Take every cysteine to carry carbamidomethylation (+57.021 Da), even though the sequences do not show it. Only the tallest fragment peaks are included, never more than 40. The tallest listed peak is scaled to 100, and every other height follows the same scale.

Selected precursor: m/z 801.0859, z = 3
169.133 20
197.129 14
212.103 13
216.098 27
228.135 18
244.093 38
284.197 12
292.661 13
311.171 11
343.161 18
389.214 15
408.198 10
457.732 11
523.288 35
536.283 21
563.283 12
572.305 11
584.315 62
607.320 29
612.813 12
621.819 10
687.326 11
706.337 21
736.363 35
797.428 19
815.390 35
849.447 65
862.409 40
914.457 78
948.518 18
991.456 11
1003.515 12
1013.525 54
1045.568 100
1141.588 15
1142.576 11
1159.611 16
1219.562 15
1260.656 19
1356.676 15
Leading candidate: KSNLEDQVVQTNPVLEAFGNAK [very strong]
Formula: C104H169N29O36 | Calculated mass: 2400.2285 Da | Bonds covered: 14 of 21 | From protein: Myosin heavy chain, muscle (PSYICH_LOCUS1747, A0A9P0CBR1) | Location: 212-233 | Protein's organism: Psylliodes chrysocephalus | Measured neutral mass: 2400.236 Da | Residues the ladder does not order: K1-E5, G19-K22
Assignments: 169.133 -> PV-28 internal, 197.129 -> PV internal, 212.103 -> NP internal, 216.098 -> TN internal, 228.135 -> NL internal, 244.093 -> DQ internal, 311.171 -> NPV internal, 343.161 -> DQV internal, 389.214 -> y4, 408.198 -> b7^2, 457.732 -> b8^2, 523.288 -> y10^2, 536.283 -> y5, 572.305 -> b5, 607.320 -> y6, 612.813 -> b11-18^2, 621.819 -> b11^2, 687.326 -> b6, 736.363 -> y7, 815.390 -> b7, 849.447 -> y8, 914.457 -> b8, 948.518 -> y9, 1013.525 -> b9, 1045.568 -> y10, 1141.588 -> b10, 1142.576 -> y11-17, 1159.611 -> y11, 1260.656 -> y12, 1356.676 -> b12

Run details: Species sampled: Psylliodes chrysocephalus. The sample: material: whole body, adult females (pool of 4). Digestion was done with trypsin. Peptides were fragmented with HCD and the spectra were recorded on Q Exactive.